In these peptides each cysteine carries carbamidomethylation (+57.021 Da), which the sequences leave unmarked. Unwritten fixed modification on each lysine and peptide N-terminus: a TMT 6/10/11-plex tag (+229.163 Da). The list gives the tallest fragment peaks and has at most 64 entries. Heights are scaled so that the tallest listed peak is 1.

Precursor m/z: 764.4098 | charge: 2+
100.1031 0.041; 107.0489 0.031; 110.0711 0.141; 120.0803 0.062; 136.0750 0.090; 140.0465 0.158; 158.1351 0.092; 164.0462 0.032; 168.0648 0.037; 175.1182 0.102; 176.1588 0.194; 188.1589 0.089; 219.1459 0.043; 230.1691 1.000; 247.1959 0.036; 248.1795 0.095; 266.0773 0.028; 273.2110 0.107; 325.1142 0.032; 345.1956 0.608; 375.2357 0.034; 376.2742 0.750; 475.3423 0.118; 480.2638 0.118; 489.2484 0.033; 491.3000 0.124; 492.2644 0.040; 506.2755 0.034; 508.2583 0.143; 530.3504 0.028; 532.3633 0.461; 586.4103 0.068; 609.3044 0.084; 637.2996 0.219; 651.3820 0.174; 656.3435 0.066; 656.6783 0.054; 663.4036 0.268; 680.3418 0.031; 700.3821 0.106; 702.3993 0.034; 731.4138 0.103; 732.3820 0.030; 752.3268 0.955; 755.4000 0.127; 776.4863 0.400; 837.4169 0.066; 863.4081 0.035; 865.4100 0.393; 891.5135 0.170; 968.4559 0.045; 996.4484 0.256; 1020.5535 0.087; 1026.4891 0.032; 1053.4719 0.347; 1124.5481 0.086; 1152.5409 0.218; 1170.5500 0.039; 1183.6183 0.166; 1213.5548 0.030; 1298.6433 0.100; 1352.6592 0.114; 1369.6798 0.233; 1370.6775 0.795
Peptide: DYEDLMGVK
Estimated confidence: firm
Chemical formula: C62[13C]8H112N12[15N]2O21S; Error: -0.4 ppm; Matched intensity: 66%; Bond coverage: 8 of 8; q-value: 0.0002; Species: Nematostella vectensis; Precursor neutral mass: 1526.805 Da
Marked peaks:
whole tag	230.1691
b4	752.3268
y1	376.2742
b1	345.1956
y3	532.3633
y5	776.4863
b5	865.4100
b7	1053.4719
y4	663.4036
b6	996.4484
b3	637.2996
b8	1152.5409
y6	891.5135
y8	1183.6183
b2	508.2583
p-H2O++	755.4000
y2	475.3423
a2	480.2638
imm. Y	136.0750
y7	1020.5535
a8	1124.5481
a3	609.3044
a5	837.4169
a6	968.4559

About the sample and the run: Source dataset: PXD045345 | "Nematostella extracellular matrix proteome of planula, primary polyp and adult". Species sampled: Nematostella vectensis. Sample conditions: material: decellularized mesoglea (extracellular matrix). Protein digestion was performed with trypsin. Data were collected on Q Exactive.